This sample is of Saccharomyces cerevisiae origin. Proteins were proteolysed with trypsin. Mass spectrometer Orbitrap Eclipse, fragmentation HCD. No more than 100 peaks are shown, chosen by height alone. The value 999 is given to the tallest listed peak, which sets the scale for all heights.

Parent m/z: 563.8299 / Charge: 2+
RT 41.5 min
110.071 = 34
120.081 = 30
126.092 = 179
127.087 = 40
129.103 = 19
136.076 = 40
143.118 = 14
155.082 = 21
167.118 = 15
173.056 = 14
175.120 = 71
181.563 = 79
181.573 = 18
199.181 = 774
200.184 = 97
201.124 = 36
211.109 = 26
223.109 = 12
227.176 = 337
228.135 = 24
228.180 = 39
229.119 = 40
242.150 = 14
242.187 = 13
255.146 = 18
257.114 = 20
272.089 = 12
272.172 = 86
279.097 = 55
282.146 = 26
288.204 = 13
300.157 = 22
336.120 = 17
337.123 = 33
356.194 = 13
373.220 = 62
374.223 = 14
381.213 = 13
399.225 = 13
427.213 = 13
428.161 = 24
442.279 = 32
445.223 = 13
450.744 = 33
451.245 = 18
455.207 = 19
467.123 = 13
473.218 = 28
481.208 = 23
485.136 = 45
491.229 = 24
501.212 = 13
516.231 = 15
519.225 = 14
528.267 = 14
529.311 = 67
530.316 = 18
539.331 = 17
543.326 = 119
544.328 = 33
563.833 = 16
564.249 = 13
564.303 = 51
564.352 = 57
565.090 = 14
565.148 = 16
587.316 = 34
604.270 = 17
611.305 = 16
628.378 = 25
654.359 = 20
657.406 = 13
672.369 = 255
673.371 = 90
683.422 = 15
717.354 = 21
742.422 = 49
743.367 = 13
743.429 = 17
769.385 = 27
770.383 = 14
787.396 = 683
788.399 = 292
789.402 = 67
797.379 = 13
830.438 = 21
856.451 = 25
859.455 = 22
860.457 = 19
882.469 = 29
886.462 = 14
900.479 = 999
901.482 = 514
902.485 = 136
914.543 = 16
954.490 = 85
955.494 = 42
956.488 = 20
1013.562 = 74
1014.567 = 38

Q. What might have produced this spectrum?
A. LIIDEK(ac)TPR (99%)

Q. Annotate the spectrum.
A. 175.12 = y(1) | 272.17 = y(2) | 373.22 = y(3) | 543.33 = y(4) | 672.37 = y(5) | 787.40 = y(6) | 900.48 = y(7) | 450.74 = y(7)++ | 1013.56 = y(8) | 227.18 = b(2) | 255.15 = y(2)-NH3 | 356.19 = y(3)-NH3 | 654.36 = y(5)-H2O | 769.39 = y(6)-H2O | 882.47 = y(7)-H2O | 199.18 = a(2) | 201.12 = ID-CO internal | 229.12 = ID internal | 282.15 = EK(ac)-H2O internal | 300.16 = EK(ac) internal | 516.23 = DEK(ac)T internal | 528.27 = IDEK(ac) internal | 126.09 = imm(K(ac)-NH3) | 143.12 = imm(K(ac)) | 200.18 = a(2) isotope | 228.18 = b(2) isotope | 374.22 = y(3) isotope | 451.25 = y(7)++ isotope | 544.33 = y(4) isotope | 673.37 = y(5) isotope | 770.38 = y(6)-H2O isotope | 788.40 = y(6) isotope | 789.40 = y(6) 2nd isotope | 901.48 = y(7) isotope | 902.49 = y(7) 2nd isotope | 1014.57 = y(8) isotope

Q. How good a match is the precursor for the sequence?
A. The calculated m/z is 563.8270, so the error is +5.2 ppm.

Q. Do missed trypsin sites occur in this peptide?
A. Zero missed sites.